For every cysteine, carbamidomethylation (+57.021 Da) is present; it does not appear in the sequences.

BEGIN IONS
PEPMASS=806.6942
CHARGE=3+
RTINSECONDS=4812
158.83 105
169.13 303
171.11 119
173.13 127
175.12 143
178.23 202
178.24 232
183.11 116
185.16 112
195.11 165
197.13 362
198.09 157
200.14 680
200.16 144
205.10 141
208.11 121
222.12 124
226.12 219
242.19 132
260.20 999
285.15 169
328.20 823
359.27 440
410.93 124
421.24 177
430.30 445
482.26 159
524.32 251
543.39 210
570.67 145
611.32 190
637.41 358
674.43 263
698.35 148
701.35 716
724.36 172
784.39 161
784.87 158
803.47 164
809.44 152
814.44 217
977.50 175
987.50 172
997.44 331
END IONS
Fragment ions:
m/z 169.13: PV-CO internal
m/z 171.11: IG internal
m/z 183.11: b2-NH3
m/z 197.13: PV internal
m/z 200.14: b2
m/z 226.12: QP internal
m/z 242.19: y2-H2O
m/z 260.20: y2
m/z 328.20: b3
m/z 359.27: y3
m/z 430.30: y4
m/z 482.26: PVIGD internal
m/z 524.32: b5
m/z 543.39: y5
m/z 637.41: b6
m/z 674.43: y6
m/z 803.47: y7
Call: AKQPVIGDQNS[Phospho]DS[Phospho]DEMLAVLK (0.99)
PTMs: phosphorylation on S11 and phosphorylation on S13; Calculated mass: 2417.0587 Da; Mass error: +0.9 ppm; Bonds covered: 10 of 20; Species: Mus musculus; Neutral mass: 2417.061 Da

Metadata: The sample originates from Mus musculus. Sample conditions: strain: C57; material: sensorimotor cortex homogenate; treatment: alpha-synuclein preformed fibrils; time: 3 months post-injection; extract: phosphopeptide enrichment (PolyMAC). enzyme=trypsin. The instrument was Orbitrap Fusion Lumos, and the fragmentation method was HCD.